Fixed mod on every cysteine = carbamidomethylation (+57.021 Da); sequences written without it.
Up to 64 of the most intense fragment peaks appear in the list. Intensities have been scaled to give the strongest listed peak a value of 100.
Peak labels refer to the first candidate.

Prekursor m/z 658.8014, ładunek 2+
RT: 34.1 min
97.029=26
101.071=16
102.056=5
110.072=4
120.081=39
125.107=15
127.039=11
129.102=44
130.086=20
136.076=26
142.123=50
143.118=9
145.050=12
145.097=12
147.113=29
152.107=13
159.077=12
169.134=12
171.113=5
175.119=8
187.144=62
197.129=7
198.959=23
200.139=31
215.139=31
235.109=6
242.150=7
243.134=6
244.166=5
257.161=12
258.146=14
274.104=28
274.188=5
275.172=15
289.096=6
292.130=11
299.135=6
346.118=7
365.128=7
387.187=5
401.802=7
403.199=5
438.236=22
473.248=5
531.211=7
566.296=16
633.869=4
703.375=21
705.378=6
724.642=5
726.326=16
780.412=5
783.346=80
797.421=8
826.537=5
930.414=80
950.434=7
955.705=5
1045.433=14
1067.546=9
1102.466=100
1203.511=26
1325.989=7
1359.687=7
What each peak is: y1 = 147.11 | y2 = 275.17 | y3 = 438.24 | y4 = 566.30 | y5 = 726.33 | y6 = 783.35 | y7 = 930.41 | y8 = 1045.43 | y9 = 1102.47 | y10 = 1203.51 | b2 = 215.14 | b4 = 387.19 | y1-H2O = 129.10 | y1-NH3 = 130.09 | y2-H2O = 257.16 | y2-NH3 = 258.15 | b2-H2O = 197.13 | a2 = 187.14 | a3 = 244.17 | TG internal = 159.08 | TGD internal = 274.10 | CQ internal = 289.10 | QY internal = 292.13 | GCQ internal = 346.12 | FGC internal = 365.13 | Q immonium = 101.07 | F immonium = 120.08 | Y immonium = 136.08
Top candidate: LTGDFGCQYQK - high
Modifications: only the fixed ones; Formula: C57H85N15O19S; Share of listed intensity explained: 66%; Bond coverage: 10 of 10; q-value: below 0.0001; Measured neutral mass: 1315.588 Da; Order taken from the database: none

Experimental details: The biological source of the sample is Schistosoma mansoni. Sample details: material: esophageal fragment; time: adult, 45 days after mouse infection. The proteins were cleaved with trypsin.